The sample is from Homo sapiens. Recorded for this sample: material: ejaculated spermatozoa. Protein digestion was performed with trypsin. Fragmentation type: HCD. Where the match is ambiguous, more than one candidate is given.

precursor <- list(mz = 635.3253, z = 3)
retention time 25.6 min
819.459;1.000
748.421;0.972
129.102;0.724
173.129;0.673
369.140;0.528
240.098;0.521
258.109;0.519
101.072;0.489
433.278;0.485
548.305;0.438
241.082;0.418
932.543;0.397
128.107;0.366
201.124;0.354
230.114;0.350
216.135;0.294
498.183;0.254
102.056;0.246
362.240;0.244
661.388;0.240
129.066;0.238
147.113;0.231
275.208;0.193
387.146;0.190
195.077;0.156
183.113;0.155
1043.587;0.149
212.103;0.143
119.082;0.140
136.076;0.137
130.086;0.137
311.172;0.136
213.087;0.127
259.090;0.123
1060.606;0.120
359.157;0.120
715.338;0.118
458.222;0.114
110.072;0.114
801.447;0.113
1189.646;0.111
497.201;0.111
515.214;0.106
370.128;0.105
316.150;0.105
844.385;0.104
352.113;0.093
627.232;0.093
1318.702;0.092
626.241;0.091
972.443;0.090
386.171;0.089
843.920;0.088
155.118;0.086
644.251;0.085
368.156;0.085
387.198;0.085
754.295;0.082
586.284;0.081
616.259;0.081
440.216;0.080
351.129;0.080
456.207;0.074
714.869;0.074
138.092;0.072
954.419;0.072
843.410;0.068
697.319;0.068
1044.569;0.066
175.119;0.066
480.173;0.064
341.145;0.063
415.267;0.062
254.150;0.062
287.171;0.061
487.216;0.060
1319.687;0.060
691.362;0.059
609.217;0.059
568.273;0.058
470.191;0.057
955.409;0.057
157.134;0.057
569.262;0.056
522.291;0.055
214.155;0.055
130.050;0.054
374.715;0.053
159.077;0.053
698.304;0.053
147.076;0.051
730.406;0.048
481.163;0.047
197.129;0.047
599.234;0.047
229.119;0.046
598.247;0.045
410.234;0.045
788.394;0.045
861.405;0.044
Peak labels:
101.072,imm. Q
102.056,imm. E
129.102,y1-18
130.086,y1-17
147.113,y1
159.077,internal-AS
173.129,a2
183.113,b2-18
201.124,b2
212.103,internal-TQ-18
216.135,internal-SK
229.119,internal-LD
230.114,internal-TQ
240.098,internal-QE-18
258.109,internal-QE
275.208,y2
287.171,internal-ASK
311.172,b3-18
316.150,internal-SLD
341.145,internal-TQE-18
359.157,internal-TQE
362.240,y3
368.156,internal-QEQ-18
374.715,y7^2
386.171,internal-QEQ
410.234,y8^2
415.267,y4-18
433.278,y4
440.216,b4-18
458.222,b4
487.216,internal-TQEQ
515.214,internal-QEQE
522.291,y10-17^2
548.305,y5
568.273,b5-18
569.262,b5-17
586.284,b5
661.388,y6
697.319,b6-18
698.304,b6-17
714.869,y13-18^2
730.406,y7-18
748.421,y7
788.394,y14^2
801.447,y8-18
819.459,y8
843.920,y15-17^2
932.543,y9
954.419,b8-18
955.409,b8-17
1060.606,y10
1189.646,y11
What it could be:
1. VTQEQEEQLASLDASKK (0.99)
Modified residues: none
Chemical formula: C79H134N22O32
Calculated mass: 1902.9535 Da
Intensity explained: 67%
Bond coverage: 15 of 16
Taxon: Homo sapiens
Stretches of unproven order: V1-T2